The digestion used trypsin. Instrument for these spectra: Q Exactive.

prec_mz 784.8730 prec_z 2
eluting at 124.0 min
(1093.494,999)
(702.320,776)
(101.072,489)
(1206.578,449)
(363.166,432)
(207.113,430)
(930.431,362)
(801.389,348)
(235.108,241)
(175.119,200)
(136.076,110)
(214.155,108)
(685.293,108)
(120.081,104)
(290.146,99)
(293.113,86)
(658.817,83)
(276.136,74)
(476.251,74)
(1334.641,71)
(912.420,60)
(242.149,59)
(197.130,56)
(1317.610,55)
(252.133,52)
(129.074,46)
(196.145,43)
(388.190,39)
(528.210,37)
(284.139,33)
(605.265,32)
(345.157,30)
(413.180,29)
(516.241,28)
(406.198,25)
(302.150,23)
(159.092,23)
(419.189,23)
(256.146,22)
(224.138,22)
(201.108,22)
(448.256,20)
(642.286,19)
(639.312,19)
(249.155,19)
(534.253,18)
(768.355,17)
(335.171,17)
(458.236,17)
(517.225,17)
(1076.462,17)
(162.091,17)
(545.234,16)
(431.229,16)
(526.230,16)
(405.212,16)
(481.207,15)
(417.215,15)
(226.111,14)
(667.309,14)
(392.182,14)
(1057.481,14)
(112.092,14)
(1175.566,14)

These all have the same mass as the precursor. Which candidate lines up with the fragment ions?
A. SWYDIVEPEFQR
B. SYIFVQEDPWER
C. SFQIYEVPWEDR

Choice C (SFQIYEVPWEDR).

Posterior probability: 0.99
Peak labels: y_8 at 1093.49, y_5 at 702.32, imm(Q) at 101.07, y_9 at 1206.58, b_3 at 363.17, a_2 at 207.11, y_7 at 930.43, y_6 at 801.39, b_2 at 235.11, y_1 at 175.12, imm(Y) at 136.08, internal QI-CO at 214.16, y_5-NH3 at 685.29, imm(F) at 120.08, y_2 at 290.15, internal YE at 293.11, y_10-H2O++ at 658.82, internal FQ at 276.14, b_4 at 476.25, y_10 at 1334.64, y_7-H2O at 912.42, internal QI at 242.15, internal VP at 197.13, y_10-NH3 at 1317.61, internal PWED at 528.21, internal PW at 284.14, y_4 at 605.27, b_3-H2O at 345.16, internal PWE at 413.18, internal IYE at 406.20, imm(W) at 159.09, y_3 at 419.19, internal PW-CO at 256.15, a_4 at 448.26, b_5 at 639.31, internal QIYE at 534.25, b_6 at 768.36, a_3 at 335.17, b_4-H2O at 458.24, y_8-NH3 at 1076.46, internal QIY at 405.21, internal YEV at 392.18